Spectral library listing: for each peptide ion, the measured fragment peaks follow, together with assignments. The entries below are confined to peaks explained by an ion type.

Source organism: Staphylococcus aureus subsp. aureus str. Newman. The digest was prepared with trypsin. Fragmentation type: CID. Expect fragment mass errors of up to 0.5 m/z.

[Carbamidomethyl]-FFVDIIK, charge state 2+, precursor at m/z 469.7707
147.12 2 y1
177.14 15 a1
260.27 3 y2
324.14 51 a2
352.14 16 b2
353.22 1 b2 iso1
373.30 7 y3
451.27 5 b3
488.36 14 y4
489.36 2 y4 iso1
566.35 7 b4
567.35 2 b4 iso1
587.42 100 y5
588.44 15 y5 iso1
651.43 2 a5
679.43 4 b5
680.47 2 b5 iso1
734.51 28 y6
735.56 7 y6 iso1
Posterior probability: 0.85